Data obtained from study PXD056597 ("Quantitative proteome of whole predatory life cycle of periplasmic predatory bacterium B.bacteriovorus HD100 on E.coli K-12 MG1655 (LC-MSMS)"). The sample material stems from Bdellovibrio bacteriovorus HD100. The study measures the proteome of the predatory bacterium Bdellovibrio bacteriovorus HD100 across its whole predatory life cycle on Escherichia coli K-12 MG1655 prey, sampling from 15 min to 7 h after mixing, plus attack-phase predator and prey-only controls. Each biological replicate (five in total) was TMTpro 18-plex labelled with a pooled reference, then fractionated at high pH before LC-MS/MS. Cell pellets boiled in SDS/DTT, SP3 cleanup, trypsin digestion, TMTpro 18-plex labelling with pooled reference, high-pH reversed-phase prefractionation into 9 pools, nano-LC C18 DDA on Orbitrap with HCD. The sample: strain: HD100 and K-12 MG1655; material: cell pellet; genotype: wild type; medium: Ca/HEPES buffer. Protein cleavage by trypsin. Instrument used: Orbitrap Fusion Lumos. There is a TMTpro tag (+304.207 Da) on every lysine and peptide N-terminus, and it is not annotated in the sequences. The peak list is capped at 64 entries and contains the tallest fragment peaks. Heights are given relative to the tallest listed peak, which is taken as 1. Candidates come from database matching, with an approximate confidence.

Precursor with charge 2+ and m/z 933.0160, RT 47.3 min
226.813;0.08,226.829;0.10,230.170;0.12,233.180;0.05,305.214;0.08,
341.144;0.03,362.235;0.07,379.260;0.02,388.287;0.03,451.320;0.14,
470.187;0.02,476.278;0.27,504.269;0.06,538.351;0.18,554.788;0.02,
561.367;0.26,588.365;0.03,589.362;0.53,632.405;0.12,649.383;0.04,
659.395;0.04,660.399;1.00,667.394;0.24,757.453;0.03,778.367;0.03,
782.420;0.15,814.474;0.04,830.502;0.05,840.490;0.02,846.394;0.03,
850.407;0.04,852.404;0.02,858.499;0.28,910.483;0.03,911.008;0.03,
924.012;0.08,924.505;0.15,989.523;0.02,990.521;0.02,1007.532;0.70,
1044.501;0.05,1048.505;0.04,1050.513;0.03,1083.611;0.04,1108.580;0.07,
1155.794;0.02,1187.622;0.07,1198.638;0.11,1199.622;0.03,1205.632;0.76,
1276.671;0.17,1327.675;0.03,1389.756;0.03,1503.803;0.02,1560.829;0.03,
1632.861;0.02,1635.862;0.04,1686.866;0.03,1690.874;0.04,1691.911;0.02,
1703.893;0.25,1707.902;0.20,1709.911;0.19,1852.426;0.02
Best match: GNLAPTPQDESK
Conf.: firm, 99%
Could also be: none in contention
Chemical formula: C68[13C]14H135N17[15N]4O27
Precursor error: -0.7 ppm
Explained intensity: 78%
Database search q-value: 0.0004
Order taken from the database: none
Marked peaks:
cleaved tag	305.214
int(PQD)	341.144
b1	362.235
y1	451.320
int(PQDE)	470.187
b2	476.278
y6^2+	504.269
y2	538.351
y7^2+	554.788
a3	561.367
b3	589.362
a4	632.405
y3-H2O	649.383
b4	660.399
y3	667.394
b5	757.453
y4	782.420
a6	830.502
b6-H2O	840.490
b6	858.499
y5	910.483
parent-H2O^2+	924.012
parent-NH3^2+	924.505
y6-H2O	989.523
y6-H2O isotope	990.521
y6	1007.532
b8	1083.611
y7	1108.580
y8-H2O	1187.622
b9	1198.638
y8	1205.632
y9	1276.671
b10	1327.675
y10	1389.756
y11	1503.803